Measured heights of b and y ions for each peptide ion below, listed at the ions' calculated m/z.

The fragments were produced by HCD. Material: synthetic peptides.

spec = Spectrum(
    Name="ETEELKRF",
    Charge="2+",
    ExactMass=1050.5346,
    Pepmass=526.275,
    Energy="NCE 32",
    mzs=[166.086, 231.098, 322.187, 346.708, 360.140, 411.229, 443.735, 450.282, 461.753, 563.366, 692.409, 821.452, 922.499],
    intensities=[0.21, 0.30, 0.48, 0.09, 0.08, 0.17, 0.75, 0.71, 0.54, 0.82, 0.97, 1.00, 0.16],
    ann=["y1", "b2", "y2", "y5++", "b3", "y6++", "b7++", "y3", "y7++", "y4", "y5", "y6", "y7"]
)

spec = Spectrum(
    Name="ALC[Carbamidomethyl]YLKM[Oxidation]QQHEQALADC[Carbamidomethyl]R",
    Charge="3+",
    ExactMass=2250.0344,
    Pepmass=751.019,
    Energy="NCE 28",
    mzs=[185.128, 335.150, 345.159, 508.222, 521.214, 550.251, 634.298, 645.310, 705.335, 709.831, 751.827, 773.861, 809.379, 815.875, 833.393, 872.417, 953.949, 958.953, 962.436, 1033.964],
    intensities=[0.08, 1.00, 0.25, 0.17, 0.08, 0.17, 0.08, 0.08, 0.17, 0.17, 0.33, 0.17, 0.17, 0.25, 0.25, 0.25, 0.25, 0.58, 0.17, 0.25],
    ann=["b2", "y2", "b3", "b4", "y4", "y9++", "y5", "b10++", "y6", "b11++", "y12++", "b12++", "b13++", "y13++", "y7", "y14++", "y15++", "b16++", "y8", "y16++"]
)

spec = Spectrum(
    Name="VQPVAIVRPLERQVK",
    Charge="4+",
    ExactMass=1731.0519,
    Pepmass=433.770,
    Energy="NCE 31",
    mzs=[147.113, 228.134, 436.942, 469.965, 496.300, 502.316, 513.314, 530.341, 562.849, 619.391, 654.909, 704.443, 869.520],
    intensities=[0.04, 0.12, 0.03, 0.01, 0.02, 0.18, 0.01, 0.01, 0.09, 0.14, 1.00, 0.41, 0.04],
    ann=["y1", "b2", "y11+++", "y12+++", "b13+++", "y13+++", "y8++", "y4", "y9++", "y10++", "y11++", "y12++", "y7"]
)

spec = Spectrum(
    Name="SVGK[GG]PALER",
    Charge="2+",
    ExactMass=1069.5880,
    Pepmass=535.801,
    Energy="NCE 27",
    mzs=[175.119, 187.108, 244.129, 304.162, 414.240, 417.246, 442.751, 486.267, 488.283, 492.285, 585.336, 827.473, 884.495],
    intensities=[0.03, 0.11, 0.01, 0.02, 0.06, 0.01, 0.22, 0.20, 0.02, 0.03, 1.00, 0.03, 0.32],
    ann=["y1", "b2", "b3", "y2", "y6++", "y3", "y7++", "b4", "y4", "y8++", "y5", "y6", "y7"]
)

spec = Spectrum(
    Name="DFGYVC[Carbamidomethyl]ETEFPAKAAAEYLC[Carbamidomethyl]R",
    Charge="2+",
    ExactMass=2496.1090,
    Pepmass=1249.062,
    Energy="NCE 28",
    mzs=[320.124, 483.187, 582.256, 611.297, 811.377, 882.414, 953.451, 958.438, 1007.972, 1081.546, 1191.548, 1396.704, 1525.747, 1626.794, 1915.868],
    intensities=[0.50, 0.75, 0.50, 0.50, 0.50, 0.50, 1.00, 0.75, 0.75, 0.50, 1.00, 1.00, 0.50, 0.50, 0.50],
    ann=["b3", "b4", "b5", "y4", "y6", "y7", "y8", "y16++", "y17++", "y9", "y20++", "y12", "y13", "y14", "y16"]
)

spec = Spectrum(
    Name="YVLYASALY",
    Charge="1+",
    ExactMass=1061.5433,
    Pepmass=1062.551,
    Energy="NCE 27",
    mzs=[182.081, 263.139, 295.165, 366.202, 376.223, 453.234, 524.271, 539.286, 610.324, 687.335, 697.356, 768.393, 800.419, 881.477],
    intensities=[0.01, 0.56, 0.12, 0.02, 1.00, 0.04, 0.05, 0.28, 0.41, 0.07, 0.24, 0.50, 0.03, 0.16],
    ann=["y1", "b2", "y2", "y3", "b3", "y4", "y5", "b4", "b5", "y6", "b6", "b7", "y7", "b8"]
)

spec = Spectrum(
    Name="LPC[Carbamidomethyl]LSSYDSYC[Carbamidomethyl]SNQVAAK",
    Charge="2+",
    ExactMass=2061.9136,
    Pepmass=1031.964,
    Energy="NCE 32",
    mzs=[147.113, 211.144, 218.150, 289.187, 371.175, 388.255, 484.259, 516.314, 571.291, 630.357, 658.323, 717.389, 821.386, 877.420, 926.896, 936.413, 975.422, 1023.445, 1040.483, 1127.515, 1186.509, 1242.542, 1346.539, 1405.605, 1433.571, 1492.637, 1547.614, 1579.669, 1692.753, 1852.784],
    intensities=[0.16, 0.19, 0.25, 0.51, 1.00, 0.21, 0.31, 0.10, 0.18, 0.10, 0.05, 0.20, 0.07, 0.27, 0.01, 0.16, 0.36, 0.19, 0.15, 0.30, 0.07, 0.28, 0.04, 0.14, 0.01, 0.15, 0.02, 0.19, 0.05, 0.02],
    ann=["y1", "b2", "y2", "y3", "b3", "y4", "b4", "y5", "b5", "y6", "b6", "y7", "b7", "y8", "y16++", "b8", "y17++", "b9", "y9", "y10", "b10", "y11", "b11", "y12", "b12", "y13", "b13", "y14", "y15", "y16"]
)

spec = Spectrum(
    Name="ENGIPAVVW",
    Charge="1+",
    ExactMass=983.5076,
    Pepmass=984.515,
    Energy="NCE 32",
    mzs=[205.097, 244.093, 301.114, 304.166, 403.234, 414.198, 511.251, 571.324, 582.288, 681.357, 780.425],
    intensities=[0.15, 0.08, 0.79, 0.24, 0.05, 0.19, 0.05, 1.00, 0.05, 0.12, 0.05],
    ann=["y1", "b2", "b3", "y2", "y3", "b4", "b5", "y5", "b6", "b7", "b8"]
)

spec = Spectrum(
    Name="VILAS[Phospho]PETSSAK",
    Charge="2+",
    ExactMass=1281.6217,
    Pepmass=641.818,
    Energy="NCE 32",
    mzs=[147.113, 213.160, 218.150, 305.182, 326.244, 360.182, 392.214, 397.281, 493.262, 535.742, 592.284, 622.304, 719.357, 886.355, 957.392, 1070.477, 1183.561],
    intensities=[0.11, 0.99, 0.04, 0.06, 0.18, 0.11, 0.16, 0.03, 0.23, 0.11, 0.05, 0.08, 1.00, 0.22, 0.29, 0.30, 0.02],
    ann=["y1", "b2", "y2", "y3", "b3", "y7++", "y4", "b4", "y5", "y10++", "y11++", "y6", "y7", "y8", "y9", "y10", "y11"]
)

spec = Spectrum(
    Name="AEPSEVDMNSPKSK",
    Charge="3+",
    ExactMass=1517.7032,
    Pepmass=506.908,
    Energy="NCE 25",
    mzs=[201.087, 234.145, 396.208, 459.293, 503.255, 546.325, 567.777, 611.293, 659.819, 791.408, 906.435, 1005.503],
    intensities=[0.21, 0.01, 0.02, 0.03, 0.01, 0.02, 0.03, 0.08, 1.00, 0.03, 0.04, 0.02],
    ann=["b2", "y2", "y7++", "y4", "y9++", "y5", "y10++", "y11++", "y12++", "y7", "y8", "y9"]
)